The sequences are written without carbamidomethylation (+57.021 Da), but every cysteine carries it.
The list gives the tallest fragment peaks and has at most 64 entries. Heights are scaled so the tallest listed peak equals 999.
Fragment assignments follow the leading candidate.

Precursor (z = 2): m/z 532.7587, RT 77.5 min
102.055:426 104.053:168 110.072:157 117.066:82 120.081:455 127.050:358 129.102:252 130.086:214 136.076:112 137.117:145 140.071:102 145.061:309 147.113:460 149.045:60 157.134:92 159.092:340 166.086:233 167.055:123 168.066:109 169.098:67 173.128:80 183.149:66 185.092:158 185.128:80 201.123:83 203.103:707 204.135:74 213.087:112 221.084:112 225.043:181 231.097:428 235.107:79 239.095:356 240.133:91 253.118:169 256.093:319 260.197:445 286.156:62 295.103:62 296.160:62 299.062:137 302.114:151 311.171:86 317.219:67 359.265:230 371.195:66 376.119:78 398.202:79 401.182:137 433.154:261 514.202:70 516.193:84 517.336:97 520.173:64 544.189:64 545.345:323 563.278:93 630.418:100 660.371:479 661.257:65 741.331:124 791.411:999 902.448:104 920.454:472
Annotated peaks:
- y6, 791.41
- y5, 660.37
- y7, 920.45
- y1, 147.11
- y2, 260.20
- E immonium, 102.06
- W immonium, 159.09
- y4, 545.35
- b2-H2O, 256.09
- b1, 145.06
- internal MDW, 433.15
- y1-H2O, 129.10
- y3, 359.27
- y1-NH3, 130.09
- M immonium, 104.05
- internal DW, 302.11
- internal DWV, 401.18
- y7-H2O, 902.45
- a1, 117.07
- internal EMD, 376.12
- b4, 520.17
- internal WV, 286.16
Interpretation: (carb)-TEMDWVLK
Confidence: almost certain
Elemental formula: C47H73N11O15S
Precursor error: +1.9 ppm
Matched intensity: 51%
Cleavages seen: 7 of 7
From protein: Heterogeneous nuclear ribonucleoprotein F (HNRNPF, P52597)
Position in protein: 91-98
Organism: Homo sapiens
Stretches of unproven order: none

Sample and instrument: Sample origin: Homo sapiens. Digestion of the proteins employed trypsin. Fragmentation by HCD.